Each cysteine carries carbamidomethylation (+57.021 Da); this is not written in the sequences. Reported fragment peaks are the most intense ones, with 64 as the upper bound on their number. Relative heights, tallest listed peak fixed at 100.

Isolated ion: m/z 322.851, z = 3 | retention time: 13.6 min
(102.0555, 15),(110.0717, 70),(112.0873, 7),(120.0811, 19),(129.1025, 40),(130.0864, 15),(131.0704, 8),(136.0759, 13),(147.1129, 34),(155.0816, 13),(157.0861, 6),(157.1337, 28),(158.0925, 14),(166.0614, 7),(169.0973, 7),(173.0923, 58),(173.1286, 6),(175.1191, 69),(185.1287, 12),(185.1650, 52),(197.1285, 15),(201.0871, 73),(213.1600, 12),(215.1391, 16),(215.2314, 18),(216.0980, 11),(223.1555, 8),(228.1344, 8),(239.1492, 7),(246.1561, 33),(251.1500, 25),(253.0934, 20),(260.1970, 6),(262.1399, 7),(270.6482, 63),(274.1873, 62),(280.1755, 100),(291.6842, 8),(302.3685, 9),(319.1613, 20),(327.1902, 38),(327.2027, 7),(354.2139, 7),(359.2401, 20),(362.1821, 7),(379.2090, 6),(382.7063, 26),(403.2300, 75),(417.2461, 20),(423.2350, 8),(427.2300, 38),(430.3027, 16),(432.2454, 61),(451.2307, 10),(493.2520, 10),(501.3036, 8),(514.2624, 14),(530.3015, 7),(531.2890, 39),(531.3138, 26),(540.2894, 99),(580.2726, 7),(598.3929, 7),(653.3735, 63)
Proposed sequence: IAELHEVR, probability 0.99
Molecular formula: C42H71N13O13
Monoisotopic mass: 965.5294 Da
Explained intensity: 52%
Bond coverage: 7 of 7
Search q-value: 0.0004
Observed mass: 965.531 Da
Residues whose order the peaks leave open: none
Fragment assignments: y1 +R 175.1191 | y2 +V 274.1873 | y3 +E 403.2300 | y4 +H 540.2894 | y4++ 270.6482 | y5 +L 653.3735 | y5++ 327.1902 | y7++ +AE 427.2300 | b2 +IA 185.1287 | y1-NH3 158.0925 | y6-H2O++ 382.7063 | a2 157.1337 | int AE-CO 173.0923 | int AE 201.0871 | int LH-CO 223.1555 | int LH 251.1500 | int AELH 451.2307 | imm(E) 102.0555 | imm(H) 110.0717 | imm(R-NH3) 112.0873

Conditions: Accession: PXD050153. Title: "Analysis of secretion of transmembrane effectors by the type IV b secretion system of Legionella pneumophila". The sample was sourced from Legionella pneumophila. Digestion was done with trypsin. Note that the data were acquired on Q Exactive with HCD fragmentation.